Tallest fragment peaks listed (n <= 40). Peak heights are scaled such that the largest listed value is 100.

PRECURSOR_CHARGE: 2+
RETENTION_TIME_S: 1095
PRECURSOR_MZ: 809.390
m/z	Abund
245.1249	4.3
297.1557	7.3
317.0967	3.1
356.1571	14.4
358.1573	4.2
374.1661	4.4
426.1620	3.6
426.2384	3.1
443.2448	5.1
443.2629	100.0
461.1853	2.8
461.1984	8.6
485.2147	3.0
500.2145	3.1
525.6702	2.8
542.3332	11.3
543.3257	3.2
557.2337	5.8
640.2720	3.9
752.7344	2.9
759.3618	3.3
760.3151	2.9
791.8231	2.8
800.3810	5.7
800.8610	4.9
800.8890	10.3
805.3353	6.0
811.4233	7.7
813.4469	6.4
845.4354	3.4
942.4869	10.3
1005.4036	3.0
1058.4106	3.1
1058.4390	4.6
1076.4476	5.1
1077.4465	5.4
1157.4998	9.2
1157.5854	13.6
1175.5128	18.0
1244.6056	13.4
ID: SGTQSGGTEAEAVPAQK (0.90)
PTMs: none | Chemical formula: C65H108N20O28 | Theoretical neutral mass: 1616.7642 Da | Share of listed intensity explained: 80% | Bond coverage: 7 of 16 | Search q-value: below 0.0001 | Protein match: A-kinase anchor protein 12 (AKAP12, Q02952) | Organism: Homo sapiens | Measured neutral mass: 1616.765 Da | Cleavage: one end was not made by the enzyme
Annotated peaks: 443.2629 -> y4, 542.3332 -> y5, 813.4469 -> y8, 942.4869 -> y9, 1157.5854 -> y12, 1244.6056 -> y13, 374.1661 -> b4, 461.1984 -> b5, 805.3353 -> b9, 1005.4036 -> b11, 1076.4476 -> b12, 1175.5128 -> b13, 426.2384 -> y4-NH3, 356.1571 -> b4-H2O, 500.2145 -> b6-H2O, 557.2337 -> b7-H2O, 1058.4390 -> b12-H2O, 1157.4998 -> b13-H2O, 800.3810 -> prec-H2O 2+, 800.8890 -> prec-NH3 2+, 297.1557 -> int. PAQ, 1077.4465 -> b12 M+1

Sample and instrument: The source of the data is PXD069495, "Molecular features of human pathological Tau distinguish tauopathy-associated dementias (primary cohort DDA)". Sample organism: Homo sapiens. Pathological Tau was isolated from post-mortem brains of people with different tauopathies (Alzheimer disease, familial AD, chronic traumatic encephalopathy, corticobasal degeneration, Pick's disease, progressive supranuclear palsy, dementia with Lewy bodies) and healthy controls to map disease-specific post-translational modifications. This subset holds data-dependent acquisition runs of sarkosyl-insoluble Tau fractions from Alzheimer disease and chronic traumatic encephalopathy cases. Digestion: trypsin. Tandem mass spectra were obtained on timsTOF Pro.